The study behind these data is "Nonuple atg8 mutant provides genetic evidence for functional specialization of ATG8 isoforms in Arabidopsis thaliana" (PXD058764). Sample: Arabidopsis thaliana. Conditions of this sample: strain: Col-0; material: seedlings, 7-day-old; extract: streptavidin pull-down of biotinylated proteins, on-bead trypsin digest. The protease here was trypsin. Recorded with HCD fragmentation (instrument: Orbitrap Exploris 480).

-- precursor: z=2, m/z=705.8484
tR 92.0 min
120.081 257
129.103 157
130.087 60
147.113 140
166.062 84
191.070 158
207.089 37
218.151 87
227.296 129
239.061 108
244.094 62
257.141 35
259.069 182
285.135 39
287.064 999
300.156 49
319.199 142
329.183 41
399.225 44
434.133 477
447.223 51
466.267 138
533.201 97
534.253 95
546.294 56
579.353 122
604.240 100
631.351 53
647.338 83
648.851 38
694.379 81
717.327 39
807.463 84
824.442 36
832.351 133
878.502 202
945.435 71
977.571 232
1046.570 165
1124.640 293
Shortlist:
#1 C[Methylthio]HFVAIDIFTAK - 99%
Explained intensity: 79%
Bond coverage: 11 of 11
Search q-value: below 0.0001
Measured neutral mass: 1409.682 Da
Peak annotations:
y(1)	147.113
y(2)	218.151
y(3)	319.199
y(4)	466.267
y(5)	579.353
y(6)	694.379
y(7)	807.463
y(8)	878.502
y(9)	977.571
y(10)	1124.640
y(11)^2	631.351
b(2)	287.064
b(3)	434.133
b(4)	533.201
b(5)	604.240
b(6)	717.327
b(7)	832.351
b(8)	945.435
y(1)-18	129.103
y(1)-17	130.087
a(2)	259.069
int. HF-28	257.141
int. HF	285.135
int. AID	300.156
int. VAID	399.225
immonium F	120.081